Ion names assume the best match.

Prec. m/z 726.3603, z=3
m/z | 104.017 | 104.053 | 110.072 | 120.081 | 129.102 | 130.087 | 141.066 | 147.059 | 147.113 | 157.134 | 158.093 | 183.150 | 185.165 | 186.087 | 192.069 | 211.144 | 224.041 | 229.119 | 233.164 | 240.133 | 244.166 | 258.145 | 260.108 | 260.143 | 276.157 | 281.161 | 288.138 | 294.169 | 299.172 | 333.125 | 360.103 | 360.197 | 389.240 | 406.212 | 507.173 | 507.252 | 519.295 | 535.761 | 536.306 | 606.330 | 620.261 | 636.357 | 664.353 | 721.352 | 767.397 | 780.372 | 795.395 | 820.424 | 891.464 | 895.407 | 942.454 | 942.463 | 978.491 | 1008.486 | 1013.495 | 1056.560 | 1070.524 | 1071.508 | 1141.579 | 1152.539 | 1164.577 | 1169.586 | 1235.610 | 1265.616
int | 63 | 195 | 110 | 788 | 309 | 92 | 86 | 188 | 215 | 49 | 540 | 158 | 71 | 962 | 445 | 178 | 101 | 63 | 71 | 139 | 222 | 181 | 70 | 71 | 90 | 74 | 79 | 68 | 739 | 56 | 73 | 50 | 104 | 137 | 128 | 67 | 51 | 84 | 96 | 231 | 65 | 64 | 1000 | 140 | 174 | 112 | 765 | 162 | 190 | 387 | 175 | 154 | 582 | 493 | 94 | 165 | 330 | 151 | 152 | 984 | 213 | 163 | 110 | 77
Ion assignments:
m/z 104.053: imm M
m/z 110.072: imm H
m/z 120.081: imm F
m/z 129.102: y1-H2O
m/z 130.087: y1-NH3
m/z 147.113: y1
m/z 229.119: int. ID
m/z 258.145: y2-H2O
m/z 260.143: y4-NH3^2
m/z 276.157: y2
m/z 294.169: b2
m/z 360.103: int. DDE
m/z 389.240: y3
m/z 507.173: int. DDEF
m/z 507.252: b8^2
m/z 535.761: b9^2
m/z 536.306: y4
m/z 636.357: a5
m/z 664.353: b5
m/z 767.397: a6
m/z 780.372: y6
m/z 795.395: b6
m/z 895.407: y7
m/z 942.454: y16^2
m/z 942.463: b7
m/z 1008.486: y8
m/z 1013.495: b8
m/z 1070.524: b9
m/z 1164.577: y10
m/z 1169.586: b10
m/z 1235.610: y11
Rank 1: RHIQEMFAGVIDDEFIEK
Probability: 0.99
Also possible: none in contention
PTMs: none | Monoisotopic mass: 2176.0623 Da | Error: -1.5 ppm | Matched intensity: 48% | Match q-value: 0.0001 | Species: Bacillus subtilis | Observed mass: 2176.059 Da | Order not fixed by the main ion series: R1-H2, I3-E5, D13-E14

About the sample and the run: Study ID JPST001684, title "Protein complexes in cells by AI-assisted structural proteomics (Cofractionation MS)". Sample origin: Bacillus subtilis subsp. subtilis str. 168. Recorded for this sample: strain: 168. The enzyme used for digestion was trypsin. Note that the instrument was Q Exactive.